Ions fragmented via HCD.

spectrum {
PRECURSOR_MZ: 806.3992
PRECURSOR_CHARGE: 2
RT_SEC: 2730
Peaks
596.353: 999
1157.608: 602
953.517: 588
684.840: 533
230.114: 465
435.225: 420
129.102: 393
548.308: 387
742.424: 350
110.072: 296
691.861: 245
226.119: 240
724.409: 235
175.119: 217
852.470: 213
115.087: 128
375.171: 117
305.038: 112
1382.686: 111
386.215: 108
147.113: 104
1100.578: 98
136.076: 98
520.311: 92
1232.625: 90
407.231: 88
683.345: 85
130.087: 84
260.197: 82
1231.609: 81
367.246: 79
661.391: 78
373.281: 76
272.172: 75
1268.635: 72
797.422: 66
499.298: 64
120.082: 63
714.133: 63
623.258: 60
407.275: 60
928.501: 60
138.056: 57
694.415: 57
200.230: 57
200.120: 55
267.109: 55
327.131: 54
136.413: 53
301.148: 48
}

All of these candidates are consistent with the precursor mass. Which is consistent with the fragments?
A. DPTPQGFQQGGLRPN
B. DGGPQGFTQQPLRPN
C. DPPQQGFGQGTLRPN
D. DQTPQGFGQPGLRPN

It is B, DGGPQGFTQQPLRPN.

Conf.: confident, 99%
Matched peaks: immonium F (120.082); internal-PQ (226.119); y2+ (230.114); b4+ (327.131); internal-PLR (367.246); y3+ (386.215); y4+ (499.298); y5+ (596.353); y12-NH3++ (683.345); y12++ (691.861); y6+ (724.409); y7+ (852.470); y8+ (953.517); y9+ (1100.578); y10+ (1157.608); y11-NH3+ (1268.635); b13+ (1382.686)